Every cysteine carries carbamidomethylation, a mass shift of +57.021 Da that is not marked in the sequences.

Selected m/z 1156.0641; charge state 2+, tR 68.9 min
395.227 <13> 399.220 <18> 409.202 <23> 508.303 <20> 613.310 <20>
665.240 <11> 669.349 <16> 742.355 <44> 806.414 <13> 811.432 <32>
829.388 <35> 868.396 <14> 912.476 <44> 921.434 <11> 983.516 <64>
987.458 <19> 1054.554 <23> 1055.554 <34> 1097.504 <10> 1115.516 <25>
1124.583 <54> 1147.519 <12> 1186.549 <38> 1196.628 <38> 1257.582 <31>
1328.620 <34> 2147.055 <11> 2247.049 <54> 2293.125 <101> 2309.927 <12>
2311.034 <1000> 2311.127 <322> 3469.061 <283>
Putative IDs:
#1 AVVEVDESGTQAAAATGM[+15.9949]VITFK (prob. 99%)
PTMs: oxidation on M18
Elemental formula: C99H163N25O36S
Mass error: -12.0 ppm
Intensity explained: 34%
Protein match: Plasma serine protease inhibitor (SERPINA5, Q9N2I2)
Protein's organism: Bos taurus
Precursor neutral mass: 2310.114 Da
Residues the ladder does not order: A1-E4, V5-D6, G9-T10, G17-V19, T21-K23
Assigned peaks:
* 395.23 = y3
* 399.22 = b4
* 508.30 = y4
* 613.31 = b6
* 742.36 = b7
* 811.43 = y7
* 829.39 = b8
* 868.40 = b9-H2O
* 912.48 = y8
* 983.52 = y9
* 987.46 = b10
* 1054.55 = y10
* 1097.50 = b11-H2O
* 1115.52 = b11
* 1186.55 = b12
* 1196.63 = y12
* 1257.58 = b13
* 1328.62 = b14
* 2311.13 = parent

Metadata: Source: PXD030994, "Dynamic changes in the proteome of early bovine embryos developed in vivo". Derived from Bos taurus. Experimental condition: strain: Holstein (donor dams); material: pooled embryos; setting: developed in vivo; time: blastocyst. Protease for the digest: trypsin. The peptides were measured on timsTOF Pro.